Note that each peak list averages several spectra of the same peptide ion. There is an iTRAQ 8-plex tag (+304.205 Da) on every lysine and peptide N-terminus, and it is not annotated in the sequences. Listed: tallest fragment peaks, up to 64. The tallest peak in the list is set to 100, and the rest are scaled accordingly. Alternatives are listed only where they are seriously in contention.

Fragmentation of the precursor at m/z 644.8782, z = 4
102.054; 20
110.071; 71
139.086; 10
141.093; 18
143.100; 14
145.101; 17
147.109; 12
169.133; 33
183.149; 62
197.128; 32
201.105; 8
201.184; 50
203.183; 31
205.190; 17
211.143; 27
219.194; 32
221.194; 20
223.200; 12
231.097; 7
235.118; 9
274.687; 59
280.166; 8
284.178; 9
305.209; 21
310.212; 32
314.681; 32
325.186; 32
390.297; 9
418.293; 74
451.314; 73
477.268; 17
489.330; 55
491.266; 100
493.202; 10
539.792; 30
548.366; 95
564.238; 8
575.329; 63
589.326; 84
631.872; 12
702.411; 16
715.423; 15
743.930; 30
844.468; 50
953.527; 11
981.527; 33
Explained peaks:
y1 451.314
y2 548.366
y2++ 274.687
b1 418.293
b2 489.330
b4 715.423
b5 844.468
b6 981.527
b6++ 491.266
b7++ 539.792
b8++ 589.326
b10++ 702.411
b11-H2O++ 743.930
a1 390.297
a6 953.527
internal-PV-CO 169.133
internal-PL-CO 183.149
internal-PV 197.128
internal-PL 211.143
internal-TE 231.097
internal-HP 235.118
internal-PVL 310.212
internal-PLN 325.186
internal-PEEH 493.202
Imm-E 102.054
Imm-H 110.071
whole tag 305.209
Assignment: IAPEEHPVLLTEAPLNPK
Confidence: 0.99
Next best: none in contention
Elemental formula: C104[13C]14H194N28[15N]2O33 | Theoretical neutral mass: 2575.4835 Da

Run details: Origin (species): Arabidopsis thaliana. The data were collected using HCD fragmentation.